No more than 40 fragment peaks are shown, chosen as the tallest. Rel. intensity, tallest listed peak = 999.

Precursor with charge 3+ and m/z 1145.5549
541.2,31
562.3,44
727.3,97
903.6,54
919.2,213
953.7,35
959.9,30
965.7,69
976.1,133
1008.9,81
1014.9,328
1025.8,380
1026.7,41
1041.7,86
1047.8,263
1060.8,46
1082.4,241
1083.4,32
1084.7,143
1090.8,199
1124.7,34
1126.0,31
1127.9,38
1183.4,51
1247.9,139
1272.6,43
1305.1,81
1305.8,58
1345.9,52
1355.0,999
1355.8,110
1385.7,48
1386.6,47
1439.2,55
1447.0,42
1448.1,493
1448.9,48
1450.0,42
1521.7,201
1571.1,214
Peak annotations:
541.2 y4
727.3 y5
919.2 b12^2+
976.1 b13^2+
1025.8 b14^2+
1082.4 b15^2+
1183.4 b17^2+
1247.9 b18^2+
1272.6 y10
1305.1 b19^2+
1355.0 b20^2+
1385.7 y11
1386.6 y11 iso1
1447.0 y22^2+
1448.1 b21^2+
1521.7 b22^2+
1571.1 b23^2+
Rank 1: (tmt)-DVVELTDDTFDK(tmt)NVLDSEDVWM(ox)VEF, 0.99
Modifications: a TMT 6/10/11-plex tag on the N-terminus, a TMT 6/10/11-plex tag on K12 and oxidation on M22
Calculated monoisotopic mass: 3433.6529 Da
Mass error: -2.9 ppm
Intensity explained: 64%
Bond coverage: 12 of 24
Measured neutral mass: 3433.643 Da

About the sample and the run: Origin (species): Rattus norvegicus. The sample: strain: Han Wistar (RjHan:WI); time: 12 weeks on diet; diet: CDAA and CSAA animals mixed in one TMT plex. Digestion protease: trypsin. Fragmentation: CID; instrument: Orbitrap Fusion Lumos. MS2 resolution: low (0.5 m/z tolerance).